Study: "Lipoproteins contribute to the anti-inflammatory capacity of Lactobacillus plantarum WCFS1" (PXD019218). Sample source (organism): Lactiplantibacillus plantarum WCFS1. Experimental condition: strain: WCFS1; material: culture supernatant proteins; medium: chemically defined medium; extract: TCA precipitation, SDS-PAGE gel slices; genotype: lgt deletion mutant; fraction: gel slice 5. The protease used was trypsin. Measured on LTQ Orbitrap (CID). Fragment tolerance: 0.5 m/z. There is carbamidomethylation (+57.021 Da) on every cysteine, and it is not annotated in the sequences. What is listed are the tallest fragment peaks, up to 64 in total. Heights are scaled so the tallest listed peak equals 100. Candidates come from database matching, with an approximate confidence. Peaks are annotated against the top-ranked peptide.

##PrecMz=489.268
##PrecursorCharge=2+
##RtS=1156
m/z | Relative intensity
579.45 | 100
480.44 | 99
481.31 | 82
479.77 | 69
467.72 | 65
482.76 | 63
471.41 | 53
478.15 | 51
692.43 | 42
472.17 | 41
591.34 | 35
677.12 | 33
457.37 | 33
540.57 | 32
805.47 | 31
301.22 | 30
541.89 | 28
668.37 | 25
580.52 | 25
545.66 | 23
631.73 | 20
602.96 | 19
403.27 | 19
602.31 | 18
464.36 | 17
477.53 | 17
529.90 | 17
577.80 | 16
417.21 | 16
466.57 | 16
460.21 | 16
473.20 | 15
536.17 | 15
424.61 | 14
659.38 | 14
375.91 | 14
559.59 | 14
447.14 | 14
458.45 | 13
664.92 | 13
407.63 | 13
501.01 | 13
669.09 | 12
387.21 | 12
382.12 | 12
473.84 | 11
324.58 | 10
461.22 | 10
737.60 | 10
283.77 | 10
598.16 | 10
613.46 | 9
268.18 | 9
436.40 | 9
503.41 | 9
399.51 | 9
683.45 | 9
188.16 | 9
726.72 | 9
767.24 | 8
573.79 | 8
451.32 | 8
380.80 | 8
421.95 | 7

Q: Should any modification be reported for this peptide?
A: No reportable modification.

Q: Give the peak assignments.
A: 478.15 is y4 | 591.34 is y5 | 692.43 is y6 | 805.47 is y7 | 403.27 is y7^2+ | 387.21 is b4 | 268.18 is b3-18 | 480.44 is prec-18^2+

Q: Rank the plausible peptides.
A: ATLTLSDTR
P(correct): 0.98

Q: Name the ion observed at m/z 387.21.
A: You are looking at b4 at m/z 387.21, which corresponds to the first 4 residues (ATLT), charge 1+.